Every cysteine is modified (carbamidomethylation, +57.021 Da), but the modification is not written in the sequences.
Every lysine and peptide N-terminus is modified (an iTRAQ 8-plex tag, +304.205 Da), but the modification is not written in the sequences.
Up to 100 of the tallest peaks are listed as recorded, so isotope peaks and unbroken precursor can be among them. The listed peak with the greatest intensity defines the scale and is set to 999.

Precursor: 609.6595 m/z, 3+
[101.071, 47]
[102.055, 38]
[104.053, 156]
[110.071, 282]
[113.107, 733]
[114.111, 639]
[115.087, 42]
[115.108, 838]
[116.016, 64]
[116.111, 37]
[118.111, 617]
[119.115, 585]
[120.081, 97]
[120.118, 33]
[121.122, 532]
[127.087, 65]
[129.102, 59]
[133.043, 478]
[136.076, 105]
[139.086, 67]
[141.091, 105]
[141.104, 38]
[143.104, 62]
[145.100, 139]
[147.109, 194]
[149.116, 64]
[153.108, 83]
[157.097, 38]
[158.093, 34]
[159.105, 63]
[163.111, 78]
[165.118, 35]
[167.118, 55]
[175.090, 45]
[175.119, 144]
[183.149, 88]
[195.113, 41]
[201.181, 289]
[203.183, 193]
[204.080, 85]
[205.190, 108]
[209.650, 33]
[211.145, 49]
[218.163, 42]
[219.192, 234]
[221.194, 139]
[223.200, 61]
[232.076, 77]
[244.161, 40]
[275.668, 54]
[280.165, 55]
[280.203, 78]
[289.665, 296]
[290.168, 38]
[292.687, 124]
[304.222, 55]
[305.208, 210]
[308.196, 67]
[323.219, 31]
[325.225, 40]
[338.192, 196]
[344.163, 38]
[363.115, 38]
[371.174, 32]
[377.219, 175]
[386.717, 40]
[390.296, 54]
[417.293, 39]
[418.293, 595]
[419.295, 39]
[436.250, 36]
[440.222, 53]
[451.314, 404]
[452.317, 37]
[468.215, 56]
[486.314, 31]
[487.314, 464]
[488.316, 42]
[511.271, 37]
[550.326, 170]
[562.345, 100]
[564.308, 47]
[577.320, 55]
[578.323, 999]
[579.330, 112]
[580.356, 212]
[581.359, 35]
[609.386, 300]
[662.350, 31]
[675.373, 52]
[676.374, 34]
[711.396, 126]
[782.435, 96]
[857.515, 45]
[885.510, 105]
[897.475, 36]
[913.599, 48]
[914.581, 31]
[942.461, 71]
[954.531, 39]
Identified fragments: 451.314 [y1 +K], 580.356 [y2 +E], 711.396 [y3 +M], 782.435 [y4 +A], 942.461 [y5 +C], 418.293 [b1 +L], 578.323 [b2 +C], 675.373 [b3 +P], 885.510 [b5 +PL], 562.345 [y2-H2O], 390.296 [a1], 550.326 [a2], 857.515 [a5], 308.196 [internal PPL], 363.115 [internal CAM], 371.174 [internal PLC], 102.055 [Imm-E], 104.053 [Imm-M], 133.043 [Imm-C(cam)], 305.208 [intact tag], 113.107 [reporter ion], 114.111 [reporter ion], 115.108 [reporter ion], 116.111 [reporter ion], 118.111 [reporter ion], 119.115 [reporter ion], 120.118 [reporter ion], 121.122 [reporter ion], 419.295 [b1 13C], 452.317 [y1 13C], 579.330 [b2 13C], 581.359 [y2 13C], 676.374 [b3 13C]
Candidate: LCPPLCAMEK, probability 99%
Chemical formula: C65[13C]14H135N19[15N]2O21S3; Mass error: -8.0 ppm; Cleavages seen: 8 of 9; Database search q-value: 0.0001; Precursor neutral mass: 1825.957 Da

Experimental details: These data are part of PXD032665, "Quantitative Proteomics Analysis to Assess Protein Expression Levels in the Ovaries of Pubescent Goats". The sample was prepared from Capra hircus. enzyme=trypsin. The instrument used was Q Exactive HF.